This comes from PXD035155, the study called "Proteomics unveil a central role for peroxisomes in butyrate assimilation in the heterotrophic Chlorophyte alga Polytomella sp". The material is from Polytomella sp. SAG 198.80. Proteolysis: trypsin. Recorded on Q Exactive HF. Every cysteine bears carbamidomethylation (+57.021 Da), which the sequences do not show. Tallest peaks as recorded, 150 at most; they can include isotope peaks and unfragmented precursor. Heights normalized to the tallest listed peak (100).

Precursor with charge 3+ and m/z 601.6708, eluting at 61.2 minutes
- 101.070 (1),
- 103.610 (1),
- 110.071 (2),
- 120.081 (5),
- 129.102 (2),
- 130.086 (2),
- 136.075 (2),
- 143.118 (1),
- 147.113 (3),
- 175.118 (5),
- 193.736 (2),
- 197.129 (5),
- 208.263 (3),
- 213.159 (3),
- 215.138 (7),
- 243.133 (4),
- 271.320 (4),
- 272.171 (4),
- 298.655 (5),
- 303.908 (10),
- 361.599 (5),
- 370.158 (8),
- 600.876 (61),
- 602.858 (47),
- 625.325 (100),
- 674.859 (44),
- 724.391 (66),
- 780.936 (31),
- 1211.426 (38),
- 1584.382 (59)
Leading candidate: ELLVVPAVQAIVESTGR plus a sodium ion in place of a proton (+21.982 Da), site not determined [0.30]; alternatively something unlisted [0.70]
Observed mass: 1801.991 Da
Interpreted peaks: 101.070 imm(Q); 175.118 y1; 197.129 int VP; 213.159 int LV; 215.138 a2; 243.133 b2; 625.325 y12++; 674.859 y13++; 724.391 y14++; 780.936 y15++